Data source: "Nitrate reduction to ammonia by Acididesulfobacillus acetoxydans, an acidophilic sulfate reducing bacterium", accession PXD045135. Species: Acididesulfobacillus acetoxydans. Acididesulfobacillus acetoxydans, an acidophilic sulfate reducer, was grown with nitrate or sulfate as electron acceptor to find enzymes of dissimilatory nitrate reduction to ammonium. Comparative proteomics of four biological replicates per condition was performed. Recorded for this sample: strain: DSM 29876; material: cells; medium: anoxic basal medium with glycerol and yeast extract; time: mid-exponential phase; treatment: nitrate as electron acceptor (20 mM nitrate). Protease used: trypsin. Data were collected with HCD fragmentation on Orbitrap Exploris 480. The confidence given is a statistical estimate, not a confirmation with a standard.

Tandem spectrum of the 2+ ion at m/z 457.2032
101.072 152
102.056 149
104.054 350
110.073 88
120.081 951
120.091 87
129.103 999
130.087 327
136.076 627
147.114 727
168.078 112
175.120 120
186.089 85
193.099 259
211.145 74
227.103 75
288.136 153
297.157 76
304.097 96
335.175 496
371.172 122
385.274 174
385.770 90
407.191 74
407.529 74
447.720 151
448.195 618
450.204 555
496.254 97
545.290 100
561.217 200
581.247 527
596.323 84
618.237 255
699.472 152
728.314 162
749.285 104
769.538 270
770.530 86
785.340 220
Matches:
* QGFMDGMK, 0.99
Chemical formula: C38H60N10O12S2
Precursor mass error: +9.3 ppm
Matched intensity: 69%
Bonds covered: 6 of 7
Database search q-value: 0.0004
Neutral mass: 912.392 Da
What each peak is: a1 101.072; Imm-M 104.054; Imm-F 120.081; y1-H2O 129.103; y1-NH3 130.087; y1 147.114; b2-H2O 168.078; b2 186.089; int. MDG 304.097; y3 335.175; parent-H2O++ 448.195; y4 450.204; b5-H2O 561.217; y5 581.247; b6-H2O 618.237; y6 728.314; b7-H2O 749.285; y7 785.340